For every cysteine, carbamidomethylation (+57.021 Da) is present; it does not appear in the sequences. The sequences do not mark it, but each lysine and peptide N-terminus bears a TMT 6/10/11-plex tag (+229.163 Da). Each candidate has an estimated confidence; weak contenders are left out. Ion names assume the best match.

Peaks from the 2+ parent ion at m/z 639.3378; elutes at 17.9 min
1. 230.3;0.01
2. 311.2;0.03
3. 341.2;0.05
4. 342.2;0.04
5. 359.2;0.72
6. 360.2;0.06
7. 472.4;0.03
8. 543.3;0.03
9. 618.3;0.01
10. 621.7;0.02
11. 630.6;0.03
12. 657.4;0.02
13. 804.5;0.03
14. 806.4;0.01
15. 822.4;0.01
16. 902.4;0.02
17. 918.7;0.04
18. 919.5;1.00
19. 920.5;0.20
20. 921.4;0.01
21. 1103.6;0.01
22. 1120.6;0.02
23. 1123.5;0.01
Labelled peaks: y5(2+) 311.2, y8 919.5, b2 472.4, b3 543.3, b4 657.4, b5 804.5, b8 1103.6, y3-H2O 341.2, y3 or b1 359.2, p-H2O(2+) 630.6, y8 isotope 920.5
Candidate: ELANFDPSR [0.99]
Modifications: only the fixed ones; Monoisotopic mass: 1276.6615 Da; Error: -0.3 ppm; Bond coverage: 6 of 8; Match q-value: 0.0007; Taxon: Homo sapiens; Observed mass: 1276.661 Da; Residues the ladder does not order: D6-S8

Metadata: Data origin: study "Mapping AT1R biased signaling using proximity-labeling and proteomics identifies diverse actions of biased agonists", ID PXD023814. The sample was taken from Homo sapiens. Recorded for this sample: material: cells (streptavidin-enriched proximity-labeled proteins); genotype: doxycycline-inducible AT1R-APEX overexpression; extract: biotin-streptavidin enrichment; method: TMT multiplexed labeling, Orbitrap. Protein cleavage by trypsin. Fragmentation used: CID. Fragment tolerance: 0.5 m/z.